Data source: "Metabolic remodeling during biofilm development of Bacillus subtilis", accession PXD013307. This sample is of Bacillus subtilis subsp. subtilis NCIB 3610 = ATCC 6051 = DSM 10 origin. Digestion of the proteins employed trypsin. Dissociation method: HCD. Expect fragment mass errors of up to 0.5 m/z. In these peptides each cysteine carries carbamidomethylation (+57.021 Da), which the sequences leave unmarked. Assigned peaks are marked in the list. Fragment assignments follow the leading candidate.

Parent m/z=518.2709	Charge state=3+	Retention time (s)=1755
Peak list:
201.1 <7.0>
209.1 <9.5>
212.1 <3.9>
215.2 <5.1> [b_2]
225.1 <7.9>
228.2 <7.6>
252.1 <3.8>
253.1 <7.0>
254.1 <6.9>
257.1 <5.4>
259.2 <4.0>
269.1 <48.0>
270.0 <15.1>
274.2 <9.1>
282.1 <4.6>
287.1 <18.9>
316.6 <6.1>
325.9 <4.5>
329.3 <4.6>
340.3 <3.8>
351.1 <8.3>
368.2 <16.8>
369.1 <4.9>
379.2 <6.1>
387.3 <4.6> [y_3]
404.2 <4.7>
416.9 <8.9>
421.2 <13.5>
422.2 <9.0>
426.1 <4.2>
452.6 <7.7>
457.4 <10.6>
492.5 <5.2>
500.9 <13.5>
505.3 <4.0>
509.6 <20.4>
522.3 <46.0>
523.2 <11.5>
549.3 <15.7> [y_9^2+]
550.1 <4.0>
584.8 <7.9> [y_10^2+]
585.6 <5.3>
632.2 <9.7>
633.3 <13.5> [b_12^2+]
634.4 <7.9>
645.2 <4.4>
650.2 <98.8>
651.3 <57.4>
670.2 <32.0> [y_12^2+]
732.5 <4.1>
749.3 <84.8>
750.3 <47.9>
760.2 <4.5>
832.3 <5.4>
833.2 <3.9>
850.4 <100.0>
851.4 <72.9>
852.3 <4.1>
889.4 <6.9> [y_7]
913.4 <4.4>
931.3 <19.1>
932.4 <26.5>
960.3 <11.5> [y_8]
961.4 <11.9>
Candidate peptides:
* TIAVAHAEDEEVIR (prob. 90%)
Modified residues: none | Precursor error: +1.0 ppm | Share of listed intensity explained: 9% | Backbone bonds with an ion: 7 of 13 | Source protein: Probable phosphate butyryltransferase (yqiS, P54530) | Residues: 17-30 | Measured neutral mass: 1551.791 Da | Order not shown by the fragments: T1-I2, A3-V4, E8-E11, I13-R14